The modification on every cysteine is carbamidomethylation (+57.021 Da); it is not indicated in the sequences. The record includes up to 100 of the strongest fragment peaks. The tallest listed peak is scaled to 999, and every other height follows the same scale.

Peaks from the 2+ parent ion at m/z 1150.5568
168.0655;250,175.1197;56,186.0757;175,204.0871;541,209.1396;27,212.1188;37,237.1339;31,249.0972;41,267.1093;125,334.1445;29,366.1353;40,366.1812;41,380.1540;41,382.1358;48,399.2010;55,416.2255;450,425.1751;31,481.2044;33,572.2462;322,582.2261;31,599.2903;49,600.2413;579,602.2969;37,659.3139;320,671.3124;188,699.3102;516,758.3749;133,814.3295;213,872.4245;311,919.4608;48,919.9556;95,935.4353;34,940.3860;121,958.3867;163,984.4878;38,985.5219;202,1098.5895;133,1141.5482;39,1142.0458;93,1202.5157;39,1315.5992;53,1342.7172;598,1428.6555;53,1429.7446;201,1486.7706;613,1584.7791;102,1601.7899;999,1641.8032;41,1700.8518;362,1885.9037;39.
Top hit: FADEHVN(deam)GSPFLLNVGGEPSGR (confidence 0.99)
Mods: deamidation on N7
Chemical formula: C101H150N28O34
Calculated monoisotopic mass: 2299.0869 Da
Precursor error: +5.3 ppm
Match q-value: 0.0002
Protein match: Filamin-A (DPMN_032751, A0A9D4RKE0)
Measured neutral mass: 2299.099 Da
Explained peaks:
* 175.1197 = y1+
* 416.2255 = y4+
* 602.2969 = y6+
* 659.3139 = y7+
* 758.3749 = y8+
* 872.4245 = y9+
* 985.5219 = y10+
* 1098.5895 = y11+
* 1342.7172 = y13+
* 1429.7446 = y14+
* 1486.7706 = y15+
* 1601.7899 = y16+
* 1700.8518 = y17+
* 919.4608 = y18++
* 334.1445 = b3+
* 600.2413 = b5+
* 699.3102 = b6+
* 814.3295 = b7+
* 958.3867 = b9+
* 1202.5157 = b11+
* 1315.5992 = b12+
* 1428.6555 = b13+
* 1641.8032 = b15+
* 399.2010 = y4-NH3+
* 1584.7791 = y16-NH3+
* 582.2261 = b5-H2O+
* 940.3860 = b9-H2O+
* 572.2462 = a5+
* 671.3124 = a6+
* 1141.5482 = prec-H2O++
* 1142.0458 = prec-NH3++
* 209.1396 = HV-CO internal
* 237.1339 = HV internal
* 249.0972 = EH-H2O internal
* 267.1093 = EH internal
* 382.1358 = DEH internal
* 481.2044 = DEHV internal
* 919.9556 = y18++ 13C

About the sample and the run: Sample species: Dreissena polymorpha. Cleaved with trypsin. MS used: Q Exactive HF.